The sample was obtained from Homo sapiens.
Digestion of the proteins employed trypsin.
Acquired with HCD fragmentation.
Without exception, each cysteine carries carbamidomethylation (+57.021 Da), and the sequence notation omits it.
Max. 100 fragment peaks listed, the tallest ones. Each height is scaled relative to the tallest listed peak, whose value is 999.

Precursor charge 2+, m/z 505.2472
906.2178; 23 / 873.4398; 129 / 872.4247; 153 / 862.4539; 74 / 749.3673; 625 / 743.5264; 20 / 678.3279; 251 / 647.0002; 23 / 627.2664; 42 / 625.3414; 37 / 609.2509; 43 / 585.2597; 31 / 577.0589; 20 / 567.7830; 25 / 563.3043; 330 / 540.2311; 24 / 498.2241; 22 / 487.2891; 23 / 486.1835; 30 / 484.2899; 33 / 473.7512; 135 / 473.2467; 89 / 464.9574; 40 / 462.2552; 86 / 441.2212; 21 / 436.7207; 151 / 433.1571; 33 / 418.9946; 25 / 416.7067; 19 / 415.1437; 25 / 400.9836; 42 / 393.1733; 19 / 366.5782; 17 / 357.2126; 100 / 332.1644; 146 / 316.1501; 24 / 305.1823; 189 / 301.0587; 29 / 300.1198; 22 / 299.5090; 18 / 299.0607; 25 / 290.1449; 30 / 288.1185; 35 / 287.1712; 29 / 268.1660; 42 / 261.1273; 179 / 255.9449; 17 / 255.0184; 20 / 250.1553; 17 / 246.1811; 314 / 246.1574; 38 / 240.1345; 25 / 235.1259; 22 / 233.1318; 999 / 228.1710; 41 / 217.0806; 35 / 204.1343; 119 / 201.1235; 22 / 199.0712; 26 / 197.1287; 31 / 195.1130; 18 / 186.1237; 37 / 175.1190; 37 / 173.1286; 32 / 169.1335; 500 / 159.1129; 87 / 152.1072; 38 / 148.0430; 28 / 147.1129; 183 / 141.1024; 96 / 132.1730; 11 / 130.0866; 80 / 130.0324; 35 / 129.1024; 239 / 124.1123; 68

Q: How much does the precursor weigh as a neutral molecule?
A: Using (m/z − 1.00728) × 2, the mass is 1008.480 Da.

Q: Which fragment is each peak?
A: {"y1": 147.1129, "y2": 246.1811, "y4": 462.2552, "y5": 563.3043, "y6": 678.3279, "y7": 749.3673, "y8": 862.4539, "b2": 261.1273, "b3": 332.1644, "y1-H2O": 129.1024, "y1-NH3": 130.0866, "y2-H2O": 228.1710, "y3-H2O": 357.2126, "b2-CH4SO": 197.1287, "b3-CH4SO": 268.1660, "a2": 233.1318, "parent-CH4SO^2+": 473.2467, "internal DT-H2O": 199.0712, "internal DT": 217.0806, "internal ADT": 288.1185, "internal SEV": 316.1501, "internal DTSE": 433.1571}

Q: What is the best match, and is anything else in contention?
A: M[+15.9949]IADTSEVK
Confidence: 0.99

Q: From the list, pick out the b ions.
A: b2 and b3.

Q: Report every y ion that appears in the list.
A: y1, y2, y4, y5, y6, y7 and y8.

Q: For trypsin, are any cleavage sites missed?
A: The peptide contains none.